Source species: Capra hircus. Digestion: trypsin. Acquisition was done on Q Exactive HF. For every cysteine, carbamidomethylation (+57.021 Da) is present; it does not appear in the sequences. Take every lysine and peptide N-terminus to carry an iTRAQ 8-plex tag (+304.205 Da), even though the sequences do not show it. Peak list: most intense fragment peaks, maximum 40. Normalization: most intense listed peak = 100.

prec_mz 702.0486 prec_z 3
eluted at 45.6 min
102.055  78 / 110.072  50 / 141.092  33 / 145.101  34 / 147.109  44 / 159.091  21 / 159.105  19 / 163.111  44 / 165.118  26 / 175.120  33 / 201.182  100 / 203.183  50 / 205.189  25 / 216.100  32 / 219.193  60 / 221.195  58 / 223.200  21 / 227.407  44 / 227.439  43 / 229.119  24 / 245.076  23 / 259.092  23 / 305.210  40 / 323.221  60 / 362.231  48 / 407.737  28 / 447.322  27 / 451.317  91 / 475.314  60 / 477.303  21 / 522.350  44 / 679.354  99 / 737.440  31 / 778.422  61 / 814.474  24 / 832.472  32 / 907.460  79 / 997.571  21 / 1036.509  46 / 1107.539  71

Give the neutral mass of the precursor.
2103.124 Da [(m/z − 1.00728) × 3].

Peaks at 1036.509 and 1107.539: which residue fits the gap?
A difference of 71.030 is observed; it matches alanine (A), residue mass 71.037.

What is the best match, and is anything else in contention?
TASN[Deamidated]VEEAFINTAK
Confidence: 98%

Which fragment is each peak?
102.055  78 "E immonium" / 110.072  50 "?" / 141.092  33 "?" / 145.101  34 "?" / 147.109  44 "?" / 159.091  21 "?" / 159.105  19 "?" / 163.111  44 "?" / 165.118  26 "?" / 175.120  33 "?" / 201.182  100 "?" / 203.183  50 "?" / 205.189  25 "?" / 216.100  32 "?" / 219.193  60 "?" / 221.195  58 "?" / 223.200  21 "?" / 227.407  44 "?" / 227.439  43 "?" / 229.119  24 "?" / 245.076  23 "?" / 259.092  23 "?" / 305.210  40 "tag ion" / 323.221  60 "?" / 362.231  48 "?" / 407.737  28 "?" / 447.322  27 "?" / 451.317  91 "y1" / 475.314  60 "?" / 477.303  21 "b2" / 522.350  44 "y2" / 679.354  99 "b4" / 737.440  31 "y4" / 778.422  61 "b5" / 814.474  24 "?" / 832.472  32 "?" / 907.460  79 "b6" / 997.571  21 "?" / 1036.509  46 "b7" / 1107.539  71 "b8"

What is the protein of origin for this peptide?
RAB2A, member RAS onco family (RAB2A, I1W1N0), residues 152 to 165.